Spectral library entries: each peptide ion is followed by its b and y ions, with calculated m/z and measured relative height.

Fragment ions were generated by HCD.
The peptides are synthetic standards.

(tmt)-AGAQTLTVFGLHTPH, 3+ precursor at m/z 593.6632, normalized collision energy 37
120.081 <17> Imm-F,
156.077 <40> y1,
246.122 <5> y4(2+),
253.130 <42> y2,
301.207 <5> b1,
302.664 <2> y5(2+),
331.174 <8> y6(2+),
354.177 <13> y3,
358.229 <7> b2,
404.709 <16> y7(2+),
429.266 <39> b3,
491.236 <11> y4,
504.767 <1> y9(2+),
557.324 <79> b4,
604.320 <2> y5,
658.372 <100> b5,
661.342 <17> y6,
711.380 <1> y13(2+),
713.406 <1> b12(2+),
771.456 <22> b6,
808.410 <24> y7,
812.456 <1> b14(2+),
872.504 <24> b7,
907.478 <7> y8,
971.572 <5> b8,
1008.526 <10> y9,
1121.610 <1> y10,
1175.662 <3> b10,
1288.746 <2> b11

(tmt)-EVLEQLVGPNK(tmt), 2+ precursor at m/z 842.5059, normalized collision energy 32
359.213 <33> b1,
376.276 <15> y1,
458.281 <31> b2,
490.319 <2> y2,
571.365 <26> b3,
587.371 <34> y3,
644.393 <100> y4,
700.408 <35> b4,
743.461 <42> y5,
828.466 <50> b5,
856.545 <19> y6,
941.551 <52> b6,
984.604 <15> y7,
1040.619 <44> b7,
1097.640 <17> b8,
1113.646 <17> y8,
1226.731 <15> y9,
1308.736 <4> b10,
1325.799 <9> y10

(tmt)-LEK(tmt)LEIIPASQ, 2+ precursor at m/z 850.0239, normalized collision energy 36
147.076 <6> y1,
234.108 <18> y2,
305.146 <3> y3,
343.254 <3> b1,
402.198 <23> y4,
472.297 <4> b2,
515.282 <2> y5,
536.344 <100> b5(2+),
592.886 <73> b6(2+),
649.428 <47> b7(2+),
697.955 <3> b8(2+),
733.473 <6> b9(2+),
776.989 <1> b10(2+),
829.555 <6> b3,
942.639 <5> b4,
1071.681 <28> b5,
1184.766 <21> b6,
1297.849 <12> b7

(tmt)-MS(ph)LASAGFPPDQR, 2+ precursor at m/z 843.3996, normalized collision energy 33
175.119 <10> y1,
303.178 <100> y2,
361.211 <13> b1,
418.204 <2> y3,
528.209 <2> b2,
612.310 <26> y5,
641.293 <2> b3,
712.330 <8> b4,
759.378 <3> y6,
816.400 <7> y7,
887.437 <5> y8,
927.421 <4> b7,
974.469 <9> y9,
1074.489 <10> b8,
1158.590 <8> y11

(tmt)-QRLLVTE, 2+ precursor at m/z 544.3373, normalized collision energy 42
148.060 <52> y1,
249.108 <82> y2,
358.229 <19> b1,
370.753 <100> b4(2+),
420.287 <42> b5(2+),
470.811 <15> b6(2+),
514.330 <15> b2,
627.414 <12> b3,
730.446 <12> y6,
740.498 <25> b4,
839.566 <7> b5

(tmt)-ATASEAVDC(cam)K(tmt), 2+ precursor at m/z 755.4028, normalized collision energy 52
301.207 <100> b1,
376.276 <18> y1,
402.255 <65> b2,
473.292 <40> b3,
536.306 <29> y2,
560.324 <38> b4,
651.333 <10> y3,
689.367 <38> b5,
760.404 <13> b6,
821.439 <3> y5,
974.499 <2> b8

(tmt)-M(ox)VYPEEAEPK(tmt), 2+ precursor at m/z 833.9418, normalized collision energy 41
376.276 <13> y1,
377.206 <21> b1,
473.328 <100> y2,
476.274 <9> b2,
602.371 <6> y3,
639.337 <4> b3,
673.408 <8> y4,
802.451 <12> y5,
931.493 <6> y6,
1028.546 <11> y7,
1191.609 <2> y8